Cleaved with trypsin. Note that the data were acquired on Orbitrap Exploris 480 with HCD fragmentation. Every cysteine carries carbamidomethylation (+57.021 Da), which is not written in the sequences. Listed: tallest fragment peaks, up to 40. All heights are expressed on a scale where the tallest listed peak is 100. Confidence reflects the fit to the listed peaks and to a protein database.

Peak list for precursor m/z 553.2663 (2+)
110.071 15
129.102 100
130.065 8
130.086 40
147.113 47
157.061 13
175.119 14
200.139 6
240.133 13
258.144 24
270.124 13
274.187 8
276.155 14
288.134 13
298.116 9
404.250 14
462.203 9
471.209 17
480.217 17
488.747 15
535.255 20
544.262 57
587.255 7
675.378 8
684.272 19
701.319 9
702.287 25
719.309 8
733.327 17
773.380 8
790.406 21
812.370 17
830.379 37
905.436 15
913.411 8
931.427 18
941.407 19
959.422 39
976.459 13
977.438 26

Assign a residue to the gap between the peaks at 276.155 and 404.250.
The step is 128.095; lysine (K) has residue mass 128.095 and matches it.

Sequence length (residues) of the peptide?
Peptide length = 8 residues.

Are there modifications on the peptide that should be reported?
No modifications to list.

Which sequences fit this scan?
EWDRDKEK (very high)

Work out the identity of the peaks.
y1-H2O = 129.10 | y1-NH3 = 130.09 | y1 = 147.11 | y2-H2O = 258.14 | y2 = 276.16 | a2 = 288.13 | b2-H2O = 298.12 | y3 = 404.25 | b7-H2O++ = 471.21 | b7++ = 480.22 | y7++ = 488.75 | precursor-H2O++ = 544.26 | b4 = 587.26 | y5 = 675.38 | b5-H2O = 684.27 | b5 = 702.29 | y6-NH3 = 773.38 | y6 = 790.41 | b6-H2O = 812.37 | b6 = 830.38 | a7 = 931.43 | b7-H2O = 941.41 | b7 = 959.42

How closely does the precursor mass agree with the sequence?
Calc. m/z 553.2673, error -1.8 ppm.

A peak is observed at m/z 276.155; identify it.
The annotation at m/z 276.155 is y2, which stands for the last 2 residues (EK), charge 1+.

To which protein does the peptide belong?
Eukaryotic translation initiation factor 3 subunit A (Eif3a, P23116), residues 1163 to 1170.

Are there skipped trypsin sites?
Count: 2. Location: after R4 and K6.